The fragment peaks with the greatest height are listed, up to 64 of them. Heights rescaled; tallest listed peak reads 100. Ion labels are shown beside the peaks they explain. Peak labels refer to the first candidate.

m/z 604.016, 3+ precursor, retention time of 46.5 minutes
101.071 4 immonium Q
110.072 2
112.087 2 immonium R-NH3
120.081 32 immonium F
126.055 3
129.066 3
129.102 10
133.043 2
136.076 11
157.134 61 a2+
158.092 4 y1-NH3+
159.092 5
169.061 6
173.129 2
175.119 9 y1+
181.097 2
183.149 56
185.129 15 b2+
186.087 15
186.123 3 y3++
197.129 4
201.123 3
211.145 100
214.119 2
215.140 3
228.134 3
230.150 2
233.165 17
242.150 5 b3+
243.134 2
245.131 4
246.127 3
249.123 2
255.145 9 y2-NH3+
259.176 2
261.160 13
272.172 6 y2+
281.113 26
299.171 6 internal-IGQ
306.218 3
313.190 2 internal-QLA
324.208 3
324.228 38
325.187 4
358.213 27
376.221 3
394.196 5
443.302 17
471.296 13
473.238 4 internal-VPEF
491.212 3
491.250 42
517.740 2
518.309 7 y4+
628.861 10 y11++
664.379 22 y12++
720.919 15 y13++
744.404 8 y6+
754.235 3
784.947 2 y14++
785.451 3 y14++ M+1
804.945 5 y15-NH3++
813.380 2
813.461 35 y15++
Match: AIGQLAGSIRVPEFVPR, 99%
Theoretical neutral mass: 1809.0261 Da
Explained intensity: 37%
Cleavages seen: 10 of 16
Measured neutral mass: 1809.026 Da

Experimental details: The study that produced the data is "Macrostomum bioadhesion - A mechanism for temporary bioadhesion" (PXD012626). Biological source: Macrostomum lignano. Conditions of this sample: strain: DV1. The digestion used trypsin. Run on Q Exactive, fragmented with HCD.